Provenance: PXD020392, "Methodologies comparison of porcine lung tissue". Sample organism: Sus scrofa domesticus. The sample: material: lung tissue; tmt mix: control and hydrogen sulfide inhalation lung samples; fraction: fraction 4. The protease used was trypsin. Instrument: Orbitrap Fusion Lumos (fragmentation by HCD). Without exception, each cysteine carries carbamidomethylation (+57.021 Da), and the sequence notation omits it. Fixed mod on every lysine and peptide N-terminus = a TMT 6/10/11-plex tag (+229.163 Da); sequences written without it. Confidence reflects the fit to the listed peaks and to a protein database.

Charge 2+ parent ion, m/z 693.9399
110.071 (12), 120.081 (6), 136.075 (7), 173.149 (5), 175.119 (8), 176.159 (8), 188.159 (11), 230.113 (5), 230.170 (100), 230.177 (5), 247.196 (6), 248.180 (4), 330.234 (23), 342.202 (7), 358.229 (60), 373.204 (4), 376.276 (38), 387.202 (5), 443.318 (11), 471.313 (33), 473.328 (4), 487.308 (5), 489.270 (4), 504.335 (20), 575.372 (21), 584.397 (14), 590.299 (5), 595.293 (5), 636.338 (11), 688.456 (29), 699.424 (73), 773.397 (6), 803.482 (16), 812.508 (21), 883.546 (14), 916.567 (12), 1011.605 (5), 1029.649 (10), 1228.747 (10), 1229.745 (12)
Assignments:
230.170	cleaved tag
330.234	a1
342.202	int LLD
358.229	b1
376.276	y1
443.318	a2
471.313	b2
487.308	y2-17
504.335	y2
575.372	y3
584.397	b3
688.456	y4
699.424	b4
803.482	y5
812.508	b5
883.546	b6
916.567	y6
1011.605	b7
1029.649	y7
Peptide call: QLLDLAQK, high
Elemental formula: C57[13C]8H113N13[15N]2O17
Precursor mass error: +0.3 ppm
Intensity explained: 78%
Cleavages seen: 7 of 7
Taxon: Sus scrofa
Observed mass: 1385.865 Da